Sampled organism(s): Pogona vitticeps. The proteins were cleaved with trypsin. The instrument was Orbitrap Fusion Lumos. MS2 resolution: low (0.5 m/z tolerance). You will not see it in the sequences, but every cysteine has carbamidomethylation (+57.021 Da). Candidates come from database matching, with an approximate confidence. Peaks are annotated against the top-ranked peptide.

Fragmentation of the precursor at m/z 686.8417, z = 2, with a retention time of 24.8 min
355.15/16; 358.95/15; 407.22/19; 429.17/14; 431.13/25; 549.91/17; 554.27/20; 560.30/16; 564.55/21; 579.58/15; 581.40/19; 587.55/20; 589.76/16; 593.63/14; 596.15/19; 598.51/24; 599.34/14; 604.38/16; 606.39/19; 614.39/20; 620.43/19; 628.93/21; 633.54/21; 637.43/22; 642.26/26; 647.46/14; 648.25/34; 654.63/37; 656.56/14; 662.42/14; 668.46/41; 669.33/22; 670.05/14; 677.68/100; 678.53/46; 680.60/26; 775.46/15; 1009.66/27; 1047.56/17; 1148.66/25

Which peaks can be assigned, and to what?
y(3) at 431.13, y(8) at 1047.56, y(9) at 1148.66, a(4) at 429.17, precursor-H2O^2 at 677.68

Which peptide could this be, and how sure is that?
* SHTMQQTKQQR: 95%

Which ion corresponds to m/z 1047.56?
The signal at m/z 1047.56 is annotated y(8): the last 8 residues (MQQTKQQR), charge 1+.

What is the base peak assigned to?
Ion precursor-H2O^2 is the peak at m/z 677.68: the whole peptide after loss of water.

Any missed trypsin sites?
After K8; 1 in total.

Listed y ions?
y3, y8 and y9.